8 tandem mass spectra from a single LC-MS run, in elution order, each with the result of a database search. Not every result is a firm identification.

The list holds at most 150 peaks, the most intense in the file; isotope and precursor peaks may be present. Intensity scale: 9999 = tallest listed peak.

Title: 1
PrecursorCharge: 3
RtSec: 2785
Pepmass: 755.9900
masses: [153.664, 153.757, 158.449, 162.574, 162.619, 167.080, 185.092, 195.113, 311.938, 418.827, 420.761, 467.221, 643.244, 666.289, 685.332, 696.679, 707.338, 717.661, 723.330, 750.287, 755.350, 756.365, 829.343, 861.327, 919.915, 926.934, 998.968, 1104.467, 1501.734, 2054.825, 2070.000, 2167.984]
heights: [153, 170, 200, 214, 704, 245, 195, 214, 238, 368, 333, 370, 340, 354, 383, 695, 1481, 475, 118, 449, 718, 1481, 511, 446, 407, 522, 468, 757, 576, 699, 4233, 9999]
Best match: no confident match
Neutral mass: 2264.948 Da

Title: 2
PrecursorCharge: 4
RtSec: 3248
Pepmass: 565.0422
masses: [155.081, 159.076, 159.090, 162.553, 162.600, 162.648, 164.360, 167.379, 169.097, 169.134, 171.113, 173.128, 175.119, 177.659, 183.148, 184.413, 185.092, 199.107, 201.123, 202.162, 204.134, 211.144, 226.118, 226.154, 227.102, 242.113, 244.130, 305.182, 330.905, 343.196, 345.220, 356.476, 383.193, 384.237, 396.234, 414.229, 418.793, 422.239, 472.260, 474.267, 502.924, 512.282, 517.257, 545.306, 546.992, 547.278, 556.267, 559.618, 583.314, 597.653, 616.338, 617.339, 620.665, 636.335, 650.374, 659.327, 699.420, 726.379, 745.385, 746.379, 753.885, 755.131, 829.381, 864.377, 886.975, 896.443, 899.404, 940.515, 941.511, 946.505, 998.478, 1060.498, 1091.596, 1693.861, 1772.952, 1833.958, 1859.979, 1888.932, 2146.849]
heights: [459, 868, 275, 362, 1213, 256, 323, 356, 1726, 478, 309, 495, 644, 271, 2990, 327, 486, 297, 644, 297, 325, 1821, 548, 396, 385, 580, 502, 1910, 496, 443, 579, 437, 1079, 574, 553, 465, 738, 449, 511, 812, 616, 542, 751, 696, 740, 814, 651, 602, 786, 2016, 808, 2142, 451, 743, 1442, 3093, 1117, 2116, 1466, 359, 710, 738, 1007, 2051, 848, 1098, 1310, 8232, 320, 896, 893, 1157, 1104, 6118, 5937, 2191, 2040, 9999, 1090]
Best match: APISPGLDVKGTT(+79.97)PPKTPDTGK, strong, 90%; or APISPGLDVKGT(+79.97)TPPKTPDTGK, very weak, 5%
Positional isomers that this scan does not fully resolve.
Theoretical neutral mass: 2256.1403 Da; Neutral mass: 2256.140 Da; Order not shown by the fragments: A1-P2, I3-S4, G6-D8, V9-T13, P15-K16, P18-D19, G21-K22
Peaks accounted for under the best match: 169.10 = b2; 204.13 = y2; 242.11 = int SPG; 305.18 = y3; 343.20 = int DVK; 383.19 = int PGLD; 422.24 = y8++; 502.92 = y14+++; 512.28 = y10-H3PO4++; 517.26 = y5; 547.28 = b16+++; 636.34 = int PPKTPD; 659.33 = b13++; 753.89 = y14++; 896.44 = y17++; 940.52 = y9; 941.51 = y9 isotope; 1888.93 = y18

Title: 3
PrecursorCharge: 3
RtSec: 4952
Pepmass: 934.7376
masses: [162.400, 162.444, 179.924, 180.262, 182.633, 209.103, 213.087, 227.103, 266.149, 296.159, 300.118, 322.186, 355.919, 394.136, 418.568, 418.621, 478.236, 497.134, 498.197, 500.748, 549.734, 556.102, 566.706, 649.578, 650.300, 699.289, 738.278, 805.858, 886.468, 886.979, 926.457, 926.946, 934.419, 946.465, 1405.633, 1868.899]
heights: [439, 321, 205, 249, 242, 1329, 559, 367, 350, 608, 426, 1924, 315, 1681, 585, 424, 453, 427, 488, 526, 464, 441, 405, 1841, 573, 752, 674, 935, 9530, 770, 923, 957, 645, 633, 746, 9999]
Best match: AHLPPAPDFNTEDPDSPM(+15.99)VQES(+79.97)PSK, weak, 60%; or AHLPPAPDFNTEDPDSPM(+15.99)VQESPS(+79.97)K, very weak, 25%
Positional isomers that this scan does not fully resolve.
From protein: Reticulon (rtn3, A0A6P6PNP2); Neutral mass: 2801.191 Da
Peaks accounted for under the best match: 209.10 = b2; 322.19 = b3; 498.20 = y4; 500.75 = y9-H3PO4++; 549.73 = y9++; 650.30 = y12-H3PO4++; 699.29 = y12++; 738.28 = y6-NH3; 946.47 = b9; 1405.63 = b13

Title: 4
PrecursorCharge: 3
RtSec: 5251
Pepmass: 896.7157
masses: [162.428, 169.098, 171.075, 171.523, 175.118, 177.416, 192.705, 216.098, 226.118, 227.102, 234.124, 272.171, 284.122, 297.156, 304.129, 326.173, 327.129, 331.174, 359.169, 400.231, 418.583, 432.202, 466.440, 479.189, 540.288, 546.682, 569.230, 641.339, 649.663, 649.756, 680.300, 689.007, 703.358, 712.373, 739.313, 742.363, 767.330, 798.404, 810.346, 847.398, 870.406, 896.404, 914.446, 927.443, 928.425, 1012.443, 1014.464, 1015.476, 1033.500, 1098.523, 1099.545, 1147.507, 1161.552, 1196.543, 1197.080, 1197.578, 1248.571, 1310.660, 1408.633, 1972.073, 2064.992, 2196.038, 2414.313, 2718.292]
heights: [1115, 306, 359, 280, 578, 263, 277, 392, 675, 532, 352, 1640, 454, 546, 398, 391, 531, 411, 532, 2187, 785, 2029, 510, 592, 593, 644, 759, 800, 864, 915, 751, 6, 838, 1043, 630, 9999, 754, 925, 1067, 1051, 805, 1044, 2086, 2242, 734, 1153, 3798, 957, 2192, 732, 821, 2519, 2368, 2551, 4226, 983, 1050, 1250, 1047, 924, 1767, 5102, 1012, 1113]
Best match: APQPGS(+79.97)PNYC(+57.02)KPDALAMATAS(+79.97)PQR, moderate, 80%; or APQPGSPNY(+79.97)C(+57.02)KPDALAMATAS(+79.97)PQR, very weak, 5%
Positional isomers that this scan does not fully resolve.
Neutral mass: 2687.125 Da
Peaks accounted for under the best match: 169.10 = b2; 175.12 = y1; 284.12 = y4++; 297.16 = b3; 400.23 = y3; 540.29 = y5-H3PO4; 641.34 = y6-H3PO4; 712.37 = y7-H3PO4; 739.31 = y6; 810.35 = y7; 914.45 = y9-H3PO4; 1012.44 = y9; 1147.51 = y21-H3PO4++; 1196.54 = y11; 1310.66 = y13-H3PO4; 1408.63 = y13

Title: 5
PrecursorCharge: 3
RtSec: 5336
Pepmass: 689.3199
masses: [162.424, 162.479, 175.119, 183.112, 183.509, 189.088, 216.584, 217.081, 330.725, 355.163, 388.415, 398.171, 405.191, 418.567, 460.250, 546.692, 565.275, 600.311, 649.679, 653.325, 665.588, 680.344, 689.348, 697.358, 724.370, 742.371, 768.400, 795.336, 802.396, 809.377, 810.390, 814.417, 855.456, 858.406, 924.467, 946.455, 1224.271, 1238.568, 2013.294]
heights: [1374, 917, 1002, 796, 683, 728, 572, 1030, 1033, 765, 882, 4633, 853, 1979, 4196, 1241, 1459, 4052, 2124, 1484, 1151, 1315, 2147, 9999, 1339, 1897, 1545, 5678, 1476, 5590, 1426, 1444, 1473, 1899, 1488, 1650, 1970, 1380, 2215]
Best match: QVAGLDSALSEEAPAS(+79.97)PSTR, strong, 90%
Theoretical neutral mass: 2064.9365 Da; Neutral mass: 2064.938 Da; Order not shown by the fragments: Q1-A8, S10-A13, P14-S16, P17-T19
Peaks accounted for: 175.12 = y1; 189.09 = int ST; 217.08 = int SE; 398.17 = y7++; 460.25 = y4; 600.31 = y6-H3PO4; 653.33 = b7-H2O; 697.36 = y7-H3PO4; 724.37 = b8-H2O; 742.37 = b8; 768.40 = y8-H3PO4; 795.34 = y7; 855.46 = b9; 924.47 = b10-H2O

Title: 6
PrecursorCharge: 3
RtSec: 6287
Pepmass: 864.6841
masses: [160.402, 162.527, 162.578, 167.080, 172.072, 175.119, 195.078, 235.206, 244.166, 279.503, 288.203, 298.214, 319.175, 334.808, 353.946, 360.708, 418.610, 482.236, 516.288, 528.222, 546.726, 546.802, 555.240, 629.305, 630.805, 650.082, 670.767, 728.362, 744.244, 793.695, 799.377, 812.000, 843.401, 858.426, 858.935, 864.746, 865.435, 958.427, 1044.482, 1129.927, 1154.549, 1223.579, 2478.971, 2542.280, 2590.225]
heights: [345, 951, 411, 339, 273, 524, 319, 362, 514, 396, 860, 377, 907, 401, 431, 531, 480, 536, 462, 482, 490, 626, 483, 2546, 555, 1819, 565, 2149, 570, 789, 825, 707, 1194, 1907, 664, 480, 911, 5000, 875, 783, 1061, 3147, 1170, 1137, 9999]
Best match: RKS(+79.97)IDDSEMES(+79.97)PVDDVFYSGR, weak, 50%; or RKSIDDS(+79.97)EMES(+79.97)PVDDVFYSGR, weak, 50%
Positional isomers that this scan does not fully resolve.
From protein: Nuclear factor 1 (LOC113050580, A0A6P6KED5); Neutral mass: 2591.030 Da
Peaks accounted for under the best match: 175.12 = y1; 319.18 = y3; 482.24 = y4; 629.31 = y5; 670.77 = b11-H3PO4++; 843.40 = y7; 958.43 = y8; 1044.48 = b9-H3PO4; 1154.55 = y10; 1223.58 = y11-H3PO4

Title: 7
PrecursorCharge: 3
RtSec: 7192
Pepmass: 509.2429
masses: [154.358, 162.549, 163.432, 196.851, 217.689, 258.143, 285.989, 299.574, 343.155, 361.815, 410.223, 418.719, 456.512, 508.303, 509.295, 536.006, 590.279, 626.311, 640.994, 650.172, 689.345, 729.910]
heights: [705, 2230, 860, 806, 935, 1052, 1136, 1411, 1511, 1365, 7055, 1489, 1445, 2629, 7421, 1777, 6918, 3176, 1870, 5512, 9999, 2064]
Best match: S(+79.97)ASLGDLLVENAEK, very weak, 30%; or SAS(+79.97)LGDLLVENAEK, very weak, 30%
Positional isomers that this scan does not fully resolve.
Neutral mass: 1524.707 Da
Peaks accounted for under the best match: 258.14 = y2-H2O; 590.28 = y5; 626.31 = b7-H3PO4; 689.35 = y6

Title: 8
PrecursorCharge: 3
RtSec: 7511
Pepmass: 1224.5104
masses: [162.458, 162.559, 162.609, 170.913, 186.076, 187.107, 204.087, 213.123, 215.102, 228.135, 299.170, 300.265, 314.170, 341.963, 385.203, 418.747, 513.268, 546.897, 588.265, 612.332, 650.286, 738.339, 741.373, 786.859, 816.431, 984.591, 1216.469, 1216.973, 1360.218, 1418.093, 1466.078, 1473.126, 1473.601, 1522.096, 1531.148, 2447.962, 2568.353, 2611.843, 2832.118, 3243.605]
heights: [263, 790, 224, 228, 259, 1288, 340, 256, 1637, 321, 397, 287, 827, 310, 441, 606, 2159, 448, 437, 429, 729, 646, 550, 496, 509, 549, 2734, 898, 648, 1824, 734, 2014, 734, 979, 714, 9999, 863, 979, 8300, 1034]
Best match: DVVAGAVEPTDEEC(+57.02)EWQS(+79.97)DREEEDLAEDLQK, weak, 40%; or DVVAGAVEPT(+79.97)DEEC(+57.02)EWQSDREEEDLAEDLQK, very weak, 20%
Positional isomers that this scan does not fully resolve.
Neutral mass: 3670.509 Da
Peaks accounted for under the best match: 187.11 = a2; 215.10 = b2; 228.14 = int VAG; 299.17 = int VAGA; 314.17 = b3; 385.20 = b4; 513.27 = b6; 612.33 = b7; 741.37 = b8; 786.86 = y13-NH3++; 816.43 = y7; 1466.08 = y23++; 1522.10 = y24-NH3++; 1531.15 = y25-H3PO4++

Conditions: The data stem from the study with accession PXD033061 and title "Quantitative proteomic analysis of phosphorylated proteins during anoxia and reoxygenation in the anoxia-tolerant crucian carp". Material from Carassius carassius was analysed. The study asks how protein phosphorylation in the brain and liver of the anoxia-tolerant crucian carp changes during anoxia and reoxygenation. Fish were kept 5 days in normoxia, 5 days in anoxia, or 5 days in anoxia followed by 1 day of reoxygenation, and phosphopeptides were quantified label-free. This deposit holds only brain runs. Digestion of the proteins employed trypsin. MS used: Q Exactive.